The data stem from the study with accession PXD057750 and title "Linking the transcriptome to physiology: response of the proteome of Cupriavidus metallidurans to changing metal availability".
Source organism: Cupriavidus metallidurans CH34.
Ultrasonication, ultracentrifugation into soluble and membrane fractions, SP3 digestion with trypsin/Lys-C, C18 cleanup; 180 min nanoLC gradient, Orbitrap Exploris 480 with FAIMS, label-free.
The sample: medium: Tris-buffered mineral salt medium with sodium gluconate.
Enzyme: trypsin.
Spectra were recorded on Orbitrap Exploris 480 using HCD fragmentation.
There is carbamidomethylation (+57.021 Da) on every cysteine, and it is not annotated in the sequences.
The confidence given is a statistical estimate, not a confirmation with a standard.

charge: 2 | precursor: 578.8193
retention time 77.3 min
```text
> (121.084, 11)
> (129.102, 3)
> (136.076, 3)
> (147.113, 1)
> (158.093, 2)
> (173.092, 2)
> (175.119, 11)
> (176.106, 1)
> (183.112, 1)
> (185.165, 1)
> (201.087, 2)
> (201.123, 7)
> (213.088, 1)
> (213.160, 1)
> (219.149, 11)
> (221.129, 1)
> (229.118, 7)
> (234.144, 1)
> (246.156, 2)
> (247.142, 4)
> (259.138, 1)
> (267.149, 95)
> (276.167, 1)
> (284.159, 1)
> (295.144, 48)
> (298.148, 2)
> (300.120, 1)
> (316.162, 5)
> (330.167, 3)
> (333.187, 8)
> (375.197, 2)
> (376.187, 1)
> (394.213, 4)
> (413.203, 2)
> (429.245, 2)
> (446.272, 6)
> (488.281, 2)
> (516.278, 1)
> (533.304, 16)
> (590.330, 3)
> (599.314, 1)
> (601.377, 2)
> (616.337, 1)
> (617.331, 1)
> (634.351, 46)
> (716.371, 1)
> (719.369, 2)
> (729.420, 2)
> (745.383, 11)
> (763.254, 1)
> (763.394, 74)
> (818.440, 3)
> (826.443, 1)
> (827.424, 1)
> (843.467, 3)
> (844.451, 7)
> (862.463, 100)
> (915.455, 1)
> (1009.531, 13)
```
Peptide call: EALNQLLEAR, 0.90
PTMs: none | Theoretical neutral mass: 1155.6248 Da | Precursor mass error: -0.6 ppm | Share of listed intensity explained: 6% | Cleavages seen: 8 of 9 | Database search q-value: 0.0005 | Measured neutral mass: 1155.624 Da
Assignments: {"175.12": "y1", "246.16": "y2", "375.20": "y3", "488.28": "y4", "601.38": "y5", "729.42": "y6", "843.47": "y7", "201.09": "b2", "158.09": "y1-NH3", "826.44": "y7-NH3", "173.09": "a2"}
Probably mixed in: FFVETSLGTR, charge 2, m/z 578.80; its peaks: y2 276.17, b2 295.14, y3 333.19, b3 394.21, y4 446.27, y5 533.30, y6 634.35, y7 763.39, y8 862.46, y9 1009.53